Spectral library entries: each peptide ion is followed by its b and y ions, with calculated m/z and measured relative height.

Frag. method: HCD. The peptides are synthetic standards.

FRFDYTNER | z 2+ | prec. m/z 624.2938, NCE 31
[
1. peak_mz: 175.119 | intensity: 649 | id: y1
2. peak_mz: 304.177 | intensity: 210 | id: b2
3. peak_mz: 418.204 | intensity: 60 | id: y3
4. peak_mz: 451.245 | intensity: 50 | id: b3
5. peak_mz: 519.252 | intensity: 150 | id: y4
6. peak_mz: 537.238 | intensity: 30 | id: b8++
7. peak_mz: 550.760 | intensity: 90 | id: y8++
8. peak_mz: 566.272 | intensity: 869 | id: b4
9. peak_mz: 682.315 | intensity: 999 | id: y5
10. peak_mz: 729.336 | intensity: 170 | id: b5
11. peak_mz: 797.342 | intensity: 260 | id: y6
12. peak_mz: 830.383 | intensity: 130 | id: b6
13. peak_mz: 944.426 | intensity: 949 | id: b7
14. peak_mz: 1073.469 | intensity: 330 | id: b8
]

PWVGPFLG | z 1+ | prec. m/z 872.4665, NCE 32
[
1. peak_mz: 284.139 | intensity: 999 | id: b2
2. peak_mz: 383.208 | intensity: 260 | id: b3
3. peak_mz: 433.245 | intensity: 180 | id: y4
4. peak_mz: 440.229 | intensity: 180 | id: b4
5. peak_mz: 490.266 | intensity: 240 | id: y5
6. peak_mz: 589.334 | intensity: 110 | id: y6
7. peak_mz: 684.350 | intensity: 90 | id: b6
8. peak_mz: 797.434 | intensity: 100 | id: b7
]

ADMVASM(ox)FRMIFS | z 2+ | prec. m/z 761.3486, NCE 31
[
1. peak_mz: 106.050 | intensity: 39 | id: y1
2. peak_mz: 187.071 | intensity: 171 | id: b2
3. peak_mz: 253.118 | intensity: 592 | id: y2
4. peak_mz: 318.112 | intensity: 999 | id: b3
5. peak_mz: 417.180 | intensity: 342 | id: b4
6. peak_mz: 488.217 | intensity: 92 | id: b5
7. peak_mz: 513.231 | intensity: 237 | id: b9++
8. peak_mz: 578.751 | intensity: 66 | id: b10++
9. peak_mz: 653.344 | intensity: 145 | id: y5
10. peak_mz: 708.827 | intensity: 145 | id: b12++
11. peak_mz: 800.412 | intensity: 263 | id: y6
12. peak_mz: 947.448 | intensity: 145 | id: y7
13. peak_mz: 1025.454 | intensity: 171 | id: b9
14. peak_mz: 1034.480 | intensity: 565 | id: y8
15. peak_mz: 1105.517 | intensity: 986 | id: y9
16. peak_mz: 1156.495 | intensity: 421 | id: b10
17. peak_mz: 1204.585 | intensity: 197 | id: y10
18. peak_mz: 1269.579 | intensity: 394 | id: b11
]

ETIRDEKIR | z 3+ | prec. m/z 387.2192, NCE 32
[
1. peak_mz: 175.119 | intensity: 140 | id: y1
2. peak_mz: 308.158 | intensity: 10 | id: b5++
3. peak_mz: 408.738 | intensity: 999 | id: y6++
4. peak_mz: 416.298 | intensity: 10 | id: y3
5. peak_mz: 465.280 | intensity: 460 | id: y7++
6. peak_mz: 515.804 | intensity: 110 | id: y8++
7. peak_mz: 545.341 | intensity: 10 | id: y4
8. peak_mz: 660.367 | intensity: 30 | id: y5
]

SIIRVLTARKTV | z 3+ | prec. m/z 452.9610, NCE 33
[
1. peak_mz: 118.086 | intensity: 30 | id: y1
2. peak_mz: 201.123 | intensity: 60 | id: b2
3. peak_mz: 219.134 | intensity: 20 | id: y2
4. peak_mz: 235.658 | intensity: 40 | id: b4++
5. peak_mz: 470.309 | intensity: 90 | id: b4
6. peak_mz: 503.330 | intensity: 20 | id: y4
7. peak_mz: 505.827 | intensity: 20 | id: b9++
8. peak_mz: 522.338 | intensity: 60 | id: y9++
9. peak_mz: 569.377 | intensity: 100 | id: b5
10. peak_mz: 569.875 | intensity: 210 | id: b10++
11. peak_mz: 574.367 | intensity: 70 | id: y5
12. peak_mz: 578.880 | intensity: 999 | id: y10++
13. peak_mz: 620.398 | intensity: 30 | id: b11++
14. peak_mz: 635.422 | intensity: 130 | id: y11++
15. peak_mz: 675.415 | intensity: 170 | id: y6
16. peak_mz: 682.461 | intensity: 30 | id: b6
17. peak_mz: 788.499 | intensity: 40 | id: y7
18. peak_mz: 887.567 | intensity: 40 | id: y8
]

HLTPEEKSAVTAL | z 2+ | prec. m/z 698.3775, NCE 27
[
1. peak_mz: 132.102 | intensity: 50 | id: y1
2. peak_mz: 203.139 | intensity: 60 | id: y2
3. peak_mz: 251.150 | intensity: 999 | id: b2
4. peak_mz: 304.187 | intensity: 100 | id: y3
5. peak_mz: 352.198 | intensity: 420 | id: b3
6. peak_mz: 497.254 | intensity: 60 | id: b9++
7. peak_mz: 546.788 | intensity: 110 | id: b10++
8. peak_mz: 597.312 | intensity: 110 | id: b11++
9. peak_mz: 632.830 | intensity: 569 | id: b12++
10. peak_mz: 707.336 | intensity: 130 | id: b6
11. peak_mz: 835.431 | intensity: 50 | id: b7
12. peak_mz: 922.463 | intensity: 60 | id: b8
13. peak_mz: 993.500 | intensity: 70 | id: b9
14. peak_mz: 1044.557 | intensity: 360 | id: y10
15. peak_mz: 1092.568 | intensity: 140 | id: b10
16. peak_mz: 1145.605 | intensity: 460 | id: y11
17. peak_mz: 1258.689 | intensity: 60 | id: y12
]

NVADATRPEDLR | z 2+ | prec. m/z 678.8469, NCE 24
[
1. peak_mz: 175.119 | intensity: 30 | id: y1
2. peak_mz: 214.119 | intensity: 20 | id: b2
3. peak_mz: 288.203 | intensity: 999 | id: y2
4. peak_mz: 403.230 | intensity: 20 | id: y3
5. peak_mz: 479.259 | intensity: 90 | id: y8++
6. peak_mz: 629.325 | intensity: 30 | id: y5
7. peak_mz: 728.369 | intensity: 20 | id: b7
8. peak_mz: 954.464 | intensity: 20 | id: b9
9. peak_mz: 1069.491 | intensity: 639 | id: b10
]

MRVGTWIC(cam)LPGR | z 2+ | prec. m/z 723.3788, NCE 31
[
1. peak_mz: 175.119 | intensity: 654 | id: y1
2. peak_mz: 232.140 | intensity: 59 | id: y2
3. peak_mz: 288.149 | intensity: 440 | id: b2
4. peak_mz: 329.193 | intensity: 725 | id: y3
5. peak_mz: 387.217 | intensity: 59 | id: b3
6. peak_mz: 442.277 | intensity: 190 | id: y4
7. peak_mz: 444.239 | intensity: 48 | id: b4
8. peak_mz: 502.744 | intensity: 71 | id: b8++
9. peak_mz: 545.286 | intensity: 83 | id: b5
10. peak_mz: 602.308 | intensity: 369 | id: y5
11. peak_mz: 636.323 | intensity: 59 | id: b11++
12. peak_mz: 657.859 | intensity: 131 | id: y11++
13. peak_mz: 715.392 | intensity: 833 | id: y6
14. peak_mz: 731.366 | intensity: 143 | id: b6
15. peak_mz: 844.450 | intensity: 309 | id: b7
16. peak_mz: 901.471 | intensity: 357 | id: y7
17. peak_mz: 1002.519 | intensity: 131 | id: y8
18. peak_mz: 1004.480 | intensity: 274 | id: b8
19. peak_mz: 1059.540 | intensity: 678 | id: y9
20. peak_mz: 1117.565 | intensity: 725 | id: b9
21. peak_mz: 1158.609 | intensity: 999 | id: y10
22. peak_mz: 1271.639 | intensity: 285 | id: b11
]

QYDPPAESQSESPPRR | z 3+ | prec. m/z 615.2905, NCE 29
[
1. peak_mz: 175.119 | intensity: 40 | id: y1
2. peak_mz: 292.129 | intensity: 30 | id: b2
3. peak_mz: 306.682 | intensity: 40 | id: y5++
4. peak_mz: 407.156 | intensity: 30 | id: b3
5. peak_mz: 522.265 | intensity: 60 | id: y9++
6. peak_mz: 586.786 | intensity: 50 | id: y10++
7. peak_mz: 612.358 | intensity: 20 | id: y5
8. peak_mz: 622.305 | intensity: 80 | id: y11++
9. peak_mz: 670.831 | intensity: 490 | id: y12++
10. peak_mz: 719.358 | intensity: 999 | id: y13++
11. peak_mz: 776.871 | intensity: 120 | id: y14++
12. peak_mz: 858.403 | intensity: 20 | id: y15++
]

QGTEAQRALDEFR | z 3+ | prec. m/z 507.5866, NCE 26
[
1. peak_mz: 175.119 | intensity: 30 | id: y1
2. peak_mz: 186.087 | intensity: 30 | id: b2
3. peak_mz: 322.187 | intensity: 200 | id: y2
4. peak_mz: 340.174 | intensity: 10 | id: y5++
5. peak_mz: 451.230 | intensity: 150 | id: y3
6. peak_mz: 453.743 | intensity: 220 | id: y7++
7. peak_mz: 517.773 | intensity: 480 | id: y8++
8. peak_mz: 535.765 | intensity: 40 | id: b10++
9. peak_mz: 553.291 | intensity: 999 | id: y9++
10. peak_mz: 566.257 | intensity: 400 | id: y4
11. peak_mz: 617.812 | intensity: 340 | id: y10++
12. peak_mz: 668.336 | intensity: 220 | id: y11++
13. peak_mz: 679.341 | intensity: 110 | id: y5
14. peak_mz: 696.847 | intensity: 280 | id: y12++
15. peak_mz: 750.378 | intensity: 60 | id: y6
]

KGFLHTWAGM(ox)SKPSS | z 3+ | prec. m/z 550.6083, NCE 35
[
1. peak_mz: 106.050 | intensity: 154 | id: y1
2. peak_mz: 186.124 | intensity: 46 | id: b2
3. peak_mz: 193.082 | intensity: 138 | id: y2
4. peak_mz: 290.135 | intensity: 999 | id: y3
5. peak_mz: 292.171 | intensity: 231 | id: b5++
6. peak_mz: 333.192 | intensity: 61 | id: b3
7. peak_mz: 342.695 | intensity: 123 | id: b6++
8. peak_mz: 418.230 | intensity: 138 | id: y4
9. peak_mz: 435.735 | intensity: 154 | id: b7++
10. peak_mz: 446.276 | intensity: 200 | id: b4
11. peak_mz: 471.253 | intensity: 108 | id: b8++
12. peak_mz: 505.262 | intensity: 169 | id: y5
13. peak_mz: 573.282 | intensity: 61 | id: b10++
14. peak_mz: 583.335 | intensity: 354 | id: b5
15. peak_mz: 602.774 | intensity: 77 | id: y11++
16. peak_mz: 652.297 | intensity: 77 | id: y6
17. peak_mz: 684.383 | intensity: 277 | id: b6
18. peak_mz: 709.319 | intensity: 415 | id: y7
19. peak_mz: 729.372 | intensity: 77 | id: b13++
20. peak_mz: 761.361 | intensity: 215 | id: y14++
21. peak_mz: 780.356 | intensity: 369 | id: y8
22. peak_mz: 941.499 | intensity: 61 | id: b8
23. peak_mz: 966.435 | intensity: 138 | id: y9
24. peak_mz: 1067.483 | intensity: 77 | id: y10
]

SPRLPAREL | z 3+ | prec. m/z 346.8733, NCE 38
[
1. peak_mz: 132.102 | intensity: 100 | id: y1
2. peak_mz: 171.100 | intensity: 140 | id: b3++
3. peak_mz: 261.145 | intensity: 30 | id: y2
4. peak_mz: 293.171 | intensity: 90 | id: y5++
5. peak_mz: 341.193 | intensity: 889 | id: b3
6. peak_mz: 389.738 | intensity: 30 | id: b7++
7. peak_mz: 417.246 | intensity: 230 | id: y3
8. peak_mz: 427.764 | intensity: 90 | id: y7++
9. peak_mz: 454.277 | intensity: 160 | id: b4
10. peak_mz: 476.290 | intensity: 240 | id: y8++
11. peak_mz: 488.283 | intensity: 789 | id: y4
12. peak_mz: 585.336 | intensity: 999 | id: y5
13. peak_mz: 622.367 | intensity: 20 | id: b6
14. peak_mz: 698.420 | intensity: 200 | id: y6
]

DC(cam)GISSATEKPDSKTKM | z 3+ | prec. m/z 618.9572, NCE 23
[
1. peak_mz: 150.058 | intensity: 20 | id: y1
2. peak_mz: 276.065 | intensity: 430 | id: b2
3. peak_mz: 278.153 | intensity: 10 | id: y2
4. peak_mz: 333.086 | intensity: 190 | id: b3
5. peak_mz: 403.707 | intensity: 20 | id: y7++
6. peak_mz: 446.170 | intensity: 140 | id: b4
7. peak_mz: 467.755 | intensity: 20 | id: y8++
8. peak_mz: 533.202 | intensity: 20 | id: b5
9. peak_mz: 582.800 | intensity: 30 | id: y10++
10. peak_mz: 661.835 | intensity: 120 | id: y12++
11. peak_mz: 705.351 | intensity: 759 | id: y13++
12. peak_mz: 761.893 | intensity: 110 | id: y14++
13. peak_mz: 790.403 | intensity: 999 | id: y15++
14. peak_mz: 806.408 | intensity: 30 | id: y7
15. peak_mz: 853.407 | intensity: 20 | id: b16++
]